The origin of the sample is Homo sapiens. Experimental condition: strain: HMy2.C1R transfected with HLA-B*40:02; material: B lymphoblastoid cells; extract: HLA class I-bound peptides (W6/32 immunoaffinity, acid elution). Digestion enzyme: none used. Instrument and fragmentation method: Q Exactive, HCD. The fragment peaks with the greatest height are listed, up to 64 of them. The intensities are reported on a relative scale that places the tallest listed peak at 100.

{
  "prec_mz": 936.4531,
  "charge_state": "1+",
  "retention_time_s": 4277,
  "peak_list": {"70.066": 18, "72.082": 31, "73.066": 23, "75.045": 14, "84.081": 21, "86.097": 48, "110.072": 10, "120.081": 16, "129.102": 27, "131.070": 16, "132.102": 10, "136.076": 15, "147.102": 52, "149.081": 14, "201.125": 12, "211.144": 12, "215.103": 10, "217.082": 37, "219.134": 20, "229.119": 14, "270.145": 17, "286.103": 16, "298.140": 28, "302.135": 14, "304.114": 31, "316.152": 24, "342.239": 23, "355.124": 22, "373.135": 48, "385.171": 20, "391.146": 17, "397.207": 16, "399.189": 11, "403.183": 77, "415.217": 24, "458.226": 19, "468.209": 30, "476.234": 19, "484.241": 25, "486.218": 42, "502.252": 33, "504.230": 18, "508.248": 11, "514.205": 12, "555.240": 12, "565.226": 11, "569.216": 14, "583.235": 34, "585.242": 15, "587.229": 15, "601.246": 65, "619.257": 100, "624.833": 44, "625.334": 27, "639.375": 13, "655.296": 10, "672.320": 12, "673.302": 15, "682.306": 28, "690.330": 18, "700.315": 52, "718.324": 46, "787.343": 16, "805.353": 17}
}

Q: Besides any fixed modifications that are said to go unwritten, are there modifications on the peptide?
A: No, none to report.

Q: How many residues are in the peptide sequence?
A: Its length is 9 residues.

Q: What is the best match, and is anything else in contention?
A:
1) SESSLDVSL | 99%

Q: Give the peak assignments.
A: {"y1": 132.102, "y2": 219.134, "b2": 217.082, "b3": 304.114, "b4": 391.146, "b5": 504.230, "b6": 619.257, "b7": 718.324, "b8": 805.353, "y2-18": 201.125, "y4-18": 415.217, "b4-18": 373.135, "b5-18": 486.218, "b6-18": 601.246, "b7-18": 700.315, "b8-18": 787.343, "a5": 476.234, "a7": 690.330, "int(SLD-18)": 298.140, "int(DVS)": 302.135, "int(SLD)": 316.152, "int(SSLD)": 403.183, "imm V": 72.082, "imm L/I": 86.097}

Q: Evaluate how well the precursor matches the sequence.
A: Calc. m/z 936.4520, error +1.1 ppm.

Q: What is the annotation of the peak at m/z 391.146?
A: Identity of m/z 391.146: b4 - the first 4 residues (SESS), charge 1+.

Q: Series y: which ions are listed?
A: y1 and y2.